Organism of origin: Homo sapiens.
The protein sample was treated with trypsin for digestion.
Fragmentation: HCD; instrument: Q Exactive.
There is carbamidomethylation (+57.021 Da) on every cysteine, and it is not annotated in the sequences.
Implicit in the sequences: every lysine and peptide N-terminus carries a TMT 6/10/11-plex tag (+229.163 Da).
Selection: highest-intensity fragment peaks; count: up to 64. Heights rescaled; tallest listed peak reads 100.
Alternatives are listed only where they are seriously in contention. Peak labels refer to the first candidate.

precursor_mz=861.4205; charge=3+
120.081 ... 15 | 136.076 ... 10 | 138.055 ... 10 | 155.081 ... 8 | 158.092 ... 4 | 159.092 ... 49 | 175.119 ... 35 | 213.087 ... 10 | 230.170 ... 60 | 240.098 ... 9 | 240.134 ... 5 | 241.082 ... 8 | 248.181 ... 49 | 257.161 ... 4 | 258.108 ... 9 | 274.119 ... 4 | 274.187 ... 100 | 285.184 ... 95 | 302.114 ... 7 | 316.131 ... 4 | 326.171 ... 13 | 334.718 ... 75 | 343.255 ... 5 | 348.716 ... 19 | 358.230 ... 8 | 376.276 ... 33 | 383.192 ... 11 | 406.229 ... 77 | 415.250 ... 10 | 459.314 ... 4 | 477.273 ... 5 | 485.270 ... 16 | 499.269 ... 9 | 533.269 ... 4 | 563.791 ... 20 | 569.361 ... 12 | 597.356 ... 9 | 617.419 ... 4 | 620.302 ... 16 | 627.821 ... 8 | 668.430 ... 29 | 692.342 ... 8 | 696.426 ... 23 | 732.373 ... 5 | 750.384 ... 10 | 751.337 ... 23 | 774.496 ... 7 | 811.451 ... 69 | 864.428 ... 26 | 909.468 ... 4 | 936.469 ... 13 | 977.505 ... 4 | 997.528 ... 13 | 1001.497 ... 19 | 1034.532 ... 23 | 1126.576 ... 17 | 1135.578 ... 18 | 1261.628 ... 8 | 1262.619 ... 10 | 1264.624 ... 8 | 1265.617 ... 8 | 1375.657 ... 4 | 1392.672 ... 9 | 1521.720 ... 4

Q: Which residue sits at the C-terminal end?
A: Arginine [R].

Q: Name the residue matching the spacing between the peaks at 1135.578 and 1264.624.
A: That is a gap of 129.046, so it matches glutamate (E) (residue mass 129.043).

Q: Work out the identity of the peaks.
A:
* 175.119 = y1
* 274.187 = y2
* 533.269 = y5
* 620.302 = y6
* 751.337 = y7
* 864.428 = y8
* 977.505 = y9
* 1034.532 = y10
* 1135.578 = y11
* 1264.624 = y12
* 1392.672 = y13
* 1521.720 = y14
* 358.230 = b2
* 415.250 = b3
* 158.092 = y1-NH3
* 257.161 = y2-NH3
* 1375.657 = y13-NH3
* 597.356 = b5-CH4SO
* 696.426 = b6-CH4SO
* 811.451 = b7-CH4SO
* 997.528 = b8-CH4SO
* 1126.576 = b9-CH4SO
* 159.092 = imm. W
* 230.170 = tag ion
* 1265.617 = y12 isotope

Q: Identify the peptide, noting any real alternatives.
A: GAGM[Oxidation]VVDWEQETGLLMSSGDVR
Conf.: near certain

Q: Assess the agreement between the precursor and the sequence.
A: Since the calculated m/z is 861.4191, the error works out to +1.6 ppm.

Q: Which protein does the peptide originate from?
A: Regulatory-associated protein of mTOR (RPTOR, Q8N122), residues 1124 to 1145.

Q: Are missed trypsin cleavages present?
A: No missed sites.